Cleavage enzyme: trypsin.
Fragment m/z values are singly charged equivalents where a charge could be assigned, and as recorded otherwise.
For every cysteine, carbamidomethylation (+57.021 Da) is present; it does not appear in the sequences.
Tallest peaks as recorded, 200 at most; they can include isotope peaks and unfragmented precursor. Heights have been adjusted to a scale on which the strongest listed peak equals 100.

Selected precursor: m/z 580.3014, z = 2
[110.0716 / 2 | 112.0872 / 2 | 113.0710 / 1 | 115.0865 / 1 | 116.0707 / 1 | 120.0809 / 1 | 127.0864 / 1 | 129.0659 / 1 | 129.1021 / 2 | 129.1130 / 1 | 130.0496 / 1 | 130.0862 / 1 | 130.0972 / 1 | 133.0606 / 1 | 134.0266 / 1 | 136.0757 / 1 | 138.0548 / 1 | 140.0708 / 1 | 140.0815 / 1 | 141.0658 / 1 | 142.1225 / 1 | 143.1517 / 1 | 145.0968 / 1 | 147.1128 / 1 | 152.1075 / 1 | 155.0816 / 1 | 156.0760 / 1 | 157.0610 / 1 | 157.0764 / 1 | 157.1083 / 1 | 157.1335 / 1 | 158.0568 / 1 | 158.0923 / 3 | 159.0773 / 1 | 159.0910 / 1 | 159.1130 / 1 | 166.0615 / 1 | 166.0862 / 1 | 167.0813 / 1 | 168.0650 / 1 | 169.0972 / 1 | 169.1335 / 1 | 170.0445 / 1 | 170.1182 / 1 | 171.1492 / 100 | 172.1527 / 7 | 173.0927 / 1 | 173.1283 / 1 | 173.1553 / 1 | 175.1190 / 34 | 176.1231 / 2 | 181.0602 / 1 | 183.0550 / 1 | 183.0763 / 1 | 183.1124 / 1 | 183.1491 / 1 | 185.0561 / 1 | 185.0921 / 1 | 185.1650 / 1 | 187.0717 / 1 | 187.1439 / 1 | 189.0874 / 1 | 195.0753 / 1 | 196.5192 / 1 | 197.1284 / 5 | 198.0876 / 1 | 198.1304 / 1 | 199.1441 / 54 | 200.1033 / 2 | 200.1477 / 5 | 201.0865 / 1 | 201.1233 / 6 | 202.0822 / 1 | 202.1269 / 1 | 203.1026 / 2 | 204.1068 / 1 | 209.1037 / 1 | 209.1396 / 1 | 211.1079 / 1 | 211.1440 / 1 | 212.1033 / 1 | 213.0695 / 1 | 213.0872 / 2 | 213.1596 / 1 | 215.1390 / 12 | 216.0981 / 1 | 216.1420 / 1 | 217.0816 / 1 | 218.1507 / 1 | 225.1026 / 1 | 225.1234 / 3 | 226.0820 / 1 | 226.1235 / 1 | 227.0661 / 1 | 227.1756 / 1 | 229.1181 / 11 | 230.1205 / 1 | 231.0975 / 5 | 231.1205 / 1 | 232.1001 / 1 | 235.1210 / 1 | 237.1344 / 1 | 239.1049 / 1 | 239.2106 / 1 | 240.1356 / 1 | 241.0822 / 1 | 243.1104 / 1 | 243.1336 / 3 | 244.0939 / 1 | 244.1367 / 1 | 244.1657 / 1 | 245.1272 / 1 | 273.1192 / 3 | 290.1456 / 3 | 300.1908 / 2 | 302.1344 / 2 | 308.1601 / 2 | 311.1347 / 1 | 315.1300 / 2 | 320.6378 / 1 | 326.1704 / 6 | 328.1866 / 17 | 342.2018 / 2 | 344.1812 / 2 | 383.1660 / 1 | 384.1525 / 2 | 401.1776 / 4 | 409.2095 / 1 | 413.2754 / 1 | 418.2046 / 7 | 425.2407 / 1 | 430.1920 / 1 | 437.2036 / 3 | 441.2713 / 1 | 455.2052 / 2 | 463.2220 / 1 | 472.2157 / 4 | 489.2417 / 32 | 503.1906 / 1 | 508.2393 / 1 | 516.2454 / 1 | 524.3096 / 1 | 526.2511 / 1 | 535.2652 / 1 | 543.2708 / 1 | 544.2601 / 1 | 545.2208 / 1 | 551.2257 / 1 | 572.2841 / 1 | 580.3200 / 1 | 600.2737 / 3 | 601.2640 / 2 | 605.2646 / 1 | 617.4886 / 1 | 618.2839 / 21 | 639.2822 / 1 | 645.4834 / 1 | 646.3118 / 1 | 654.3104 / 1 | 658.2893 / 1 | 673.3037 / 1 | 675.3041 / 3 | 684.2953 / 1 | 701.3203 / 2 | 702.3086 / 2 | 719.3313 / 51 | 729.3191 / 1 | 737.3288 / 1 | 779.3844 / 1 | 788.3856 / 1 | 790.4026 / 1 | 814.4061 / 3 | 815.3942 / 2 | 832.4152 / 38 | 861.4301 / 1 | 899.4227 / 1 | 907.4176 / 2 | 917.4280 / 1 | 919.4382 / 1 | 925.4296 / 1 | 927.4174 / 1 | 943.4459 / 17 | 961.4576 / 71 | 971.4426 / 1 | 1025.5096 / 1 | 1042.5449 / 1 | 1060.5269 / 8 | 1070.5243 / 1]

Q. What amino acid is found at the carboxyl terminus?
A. Arginine [R].

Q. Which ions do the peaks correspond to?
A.
y1	175.12
y2	290.15
y3	418.20
y4	489.24
y5	618.28
y6	719.33
y7	832.42
y8	961.46
y9	1060.53
b2	199.14
b3	328.19
b4	441.27
y1-H2O	157.11
y1-NH3	158.09
y2-NH3	273.12
y3-NH3	401.18
y4-NH3	472.22
y5-H2O	600.27
y6-H2O	701.32
y6-NH3	702.31
y7-H2O	814.41
y7-NH3	815.39
y8-H2O	943.45
b5-H2O	524.31
a2	171.15
a3	300.19
a4	413.28
internal-EA-CO	173.09
internal-EA-H2O	183.08
internal-LT-CO	187.14
internal-LT-H2O	197.13
internal-AQ	200.10
internal-EA	201.09
internal-VE-CO	201.12
internal-TE-CO	203.10
internal-VE-H2O	211.11
internal-TE-H2O	213.09
internal-LT	215.14
internal-QD-CO	216.10
internal-EL-H2O	225.12
internal-VE	229.12
internal-TE	231.10
internal-EL	243.13
internal-QD	244.09
internal-TEA	302.13
internal-AQD	315.13
internal-ELT-H2O	326.17
internal-VEL	342.20
internal-ELT	344.18
internal-TEAQ	430.19
imm(R-NH3)	112.09
imm(R)	129.11
a2 isotope	172.15
a2 2nd isotope	173.16
y1 isotope	176.12
internal-LT-H2O isotope	198.13
b2 isotope	200.15
internal-VE-CO isotope	202.13
internal-TE-CO isotope	204.11
internal-LT isotope	216.14
internal-VE isotope	230.12
internal-TE isotope	232.10
internal-EL isotope	244.14

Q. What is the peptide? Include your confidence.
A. VVELTEAQDR [99%]

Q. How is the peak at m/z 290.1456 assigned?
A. The signal at m/z 290.1456 is annotated y2: the last 2 residues (DR), charge 1+.